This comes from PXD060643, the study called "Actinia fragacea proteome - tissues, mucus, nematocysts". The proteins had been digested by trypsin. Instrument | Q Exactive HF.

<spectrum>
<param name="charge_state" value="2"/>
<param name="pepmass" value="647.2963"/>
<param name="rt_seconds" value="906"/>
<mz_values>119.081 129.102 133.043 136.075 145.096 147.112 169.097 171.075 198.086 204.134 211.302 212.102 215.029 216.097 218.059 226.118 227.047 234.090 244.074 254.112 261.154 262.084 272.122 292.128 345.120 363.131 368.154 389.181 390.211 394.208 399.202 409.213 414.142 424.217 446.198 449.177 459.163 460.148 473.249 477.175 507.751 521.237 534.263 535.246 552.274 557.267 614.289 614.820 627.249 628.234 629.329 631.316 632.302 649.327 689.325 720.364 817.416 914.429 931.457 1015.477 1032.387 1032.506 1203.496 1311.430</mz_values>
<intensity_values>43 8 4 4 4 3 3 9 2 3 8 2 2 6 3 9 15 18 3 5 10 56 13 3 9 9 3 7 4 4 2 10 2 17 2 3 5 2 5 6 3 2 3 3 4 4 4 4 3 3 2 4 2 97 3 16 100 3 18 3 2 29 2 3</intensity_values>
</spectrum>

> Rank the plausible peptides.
{"TC[Carbamidomethyl]TNPAPQYGGK": "secure, 99%"}

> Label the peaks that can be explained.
[(129.102, "y(1)-H2O"), (133.043, "imm(C(cam))"), (136.075, "imm(Y)"), (147.112, "y(1)"), (169.097, "PA internal"), (198.086, "TN-H2O internal"), (204.134, "y(2)"), (212.102, "NP internal"), (216.097, "TN internal"), (226.118, "PQ internal"), (234.090, "a(2)"), (244.074, "b(2)-H2O"), (261.154, "y(3)"), (262.084, "b(2)"), (292.128, "QY internal"), (345.120, "b(3)-H2O"), (363.131, "b(3)"), (389.181, "PQY internal"), (394.208, "PAPQ internal"), (409.213, "y(8)^2"), (424.217, "y(4)"), (446.198, "PQYG internal"), (449.177, "a(4)"), (459.163, "b(4)-H2O"), (460.148, "b(4)-NH3"), (477.175, "b(4)"), (507.751, "y(10)-H2O^2"), (535.246, "y(5)-NH3"), (552.274, "y(5)"), (557.267, "PAPQY internal"), (614.289, "PAPQYG internal"), (627.249, "b(6)-H2O"), (628.234, "b(6)-NH3"), (632.302, "y(6)-NH3"), (649.327, "y(6)"), (720.364, "y(7)"), (817.416, "y(8)"), (914.429, "y(9)-NH3"), (931.457, "y(9)"), (1015.477, "y(10)-NH3"), (1032.506, "y(10)")]

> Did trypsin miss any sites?
Missed cleavages: none.

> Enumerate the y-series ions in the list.
y1, y2, y3, y4, y5, y6, y7, y8, y9 and y10.

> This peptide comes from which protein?
Uncharacterized protein LOC116303960 (LOC116303960, A0A6P8IT64, Actinia tenebrosa), residues 1045 to 1056.